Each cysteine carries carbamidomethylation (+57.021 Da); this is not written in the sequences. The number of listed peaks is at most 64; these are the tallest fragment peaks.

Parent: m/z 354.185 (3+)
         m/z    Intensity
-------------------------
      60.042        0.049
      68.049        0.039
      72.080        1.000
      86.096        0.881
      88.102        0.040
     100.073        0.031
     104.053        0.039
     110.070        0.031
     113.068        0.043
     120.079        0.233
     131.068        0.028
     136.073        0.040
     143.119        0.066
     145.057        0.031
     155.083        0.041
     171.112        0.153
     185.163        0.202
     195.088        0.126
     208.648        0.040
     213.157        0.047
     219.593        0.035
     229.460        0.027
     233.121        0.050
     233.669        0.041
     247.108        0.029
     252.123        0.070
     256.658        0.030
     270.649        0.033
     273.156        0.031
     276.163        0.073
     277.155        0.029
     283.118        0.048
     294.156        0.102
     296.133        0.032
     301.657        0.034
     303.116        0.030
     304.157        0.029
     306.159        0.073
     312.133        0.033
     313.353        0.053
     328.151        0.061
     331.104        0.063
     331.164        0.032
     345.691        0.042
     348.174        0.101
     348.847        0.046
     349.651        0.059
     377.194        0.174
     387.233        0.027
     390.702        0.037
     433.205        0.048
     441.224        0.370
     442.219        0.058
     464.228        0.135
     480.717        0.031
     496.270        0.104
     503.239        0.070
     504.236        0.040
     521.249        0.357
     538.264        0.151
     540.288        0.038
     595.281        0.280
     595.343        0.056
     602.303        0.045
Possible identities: {"HGVFVGSAMR": "confident, 99%"}
Modifications: none | Formula: C46H73N15O12S | Intensity explained: 47% | Bonds covered: 7 of 9 | Protein: Phosphoenolpyruvate carboxykinase [GTP], mitochondrial (PCK2, Q16822) | Neutral mass: 1059.533 Da
Interpreted peaks:
  72.080 imm. V
  104.053 imm. M
  110.070 imm. H
  120.079 imm. F
  195.088 b2
  252.123 y5-H2O²⁺
  270.649 b5²⁺
  294.156 b3
  301.657 y6-H2O²⁺
  306.159 y2
  348.174 prec-H2O³⁺
  377.194 y3
  441.224 b4
  464.228 y4
  503.239 y5-H2O
  521.249 y5
  540.288 b5
  602.303 y6-H2O

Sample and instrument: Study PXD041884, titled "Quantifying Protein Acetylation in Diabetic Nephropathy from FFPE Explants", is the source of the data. Origin (species): Homo sapiens. Sample details: material: kidney explant tissue (formalin-fixed paraffin-embedded); clinical group: diabetic kidney disease. The sample was digested using trypsin. These are CID spectra acquired on 6550 iFunnel Q-TOF LC/MS.